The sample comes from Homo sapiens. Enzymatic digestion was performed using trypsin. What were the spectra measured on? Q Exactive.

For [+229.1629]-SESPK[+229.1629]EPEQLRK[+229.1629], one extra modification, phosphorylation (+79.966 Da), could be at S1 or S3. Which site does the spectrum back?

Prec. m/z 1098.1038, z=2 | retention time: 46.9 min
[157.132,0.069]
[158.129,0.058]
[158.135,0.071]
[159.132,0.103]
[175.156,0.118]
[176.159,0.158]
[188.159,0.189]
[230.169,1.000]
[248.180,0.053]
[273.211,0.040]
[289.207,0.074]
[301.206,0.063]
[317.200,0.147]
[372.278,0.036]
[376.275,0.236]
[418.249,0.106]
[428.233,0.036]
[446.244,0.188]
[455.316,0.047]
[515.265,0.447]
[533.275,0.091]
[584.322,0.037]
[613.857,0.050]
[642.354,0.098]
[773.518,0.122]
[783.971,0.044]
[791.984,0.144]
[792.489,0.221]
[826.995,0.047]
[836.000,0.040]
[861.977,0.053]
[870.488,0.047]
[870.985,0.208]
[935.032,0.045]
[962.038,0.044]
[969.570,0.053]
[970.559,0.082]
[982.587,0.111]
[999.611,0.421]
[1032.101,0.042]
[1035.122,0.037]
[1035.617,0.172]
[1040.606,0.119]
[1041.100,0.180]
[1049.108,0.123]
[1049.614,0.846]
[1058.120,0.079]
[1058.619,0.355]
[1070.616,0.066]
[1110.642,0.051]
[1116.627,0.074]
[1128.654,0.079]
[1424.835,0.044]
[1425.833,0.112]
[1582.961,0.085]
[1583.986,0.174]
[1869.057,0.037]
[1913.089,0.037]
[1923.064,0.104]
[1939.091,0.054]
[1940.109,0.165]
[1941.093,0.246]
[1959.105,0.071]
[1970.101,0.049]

A fit to b1 at 317.200 and b2 at 446.244 is obtained with S3 and not with S1. The modified site is S3, giving [+229.1629]-SES[+79.9663]PK[+229.1629]EPEQLRK[+229.1629].

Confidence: secure
Ion assignments: cleaved tag (230.169); a1 (289.207); b1 (317.200); y1 (376.275); a2 (418.249); b2-H2O (428.233); b2 (446.244); b3-H3PO4 (515.265); y4 (773.518); y9^2+ (791.984); y9^2+ iso1 (792.489); b5-H3PO4 (969.570); y6-NH3 (982.587); y6 (999.611); prec-H3PO4^2+ (1049.108); y7-H2O (1110.642); y7 (1128.654); y9 (1582.961)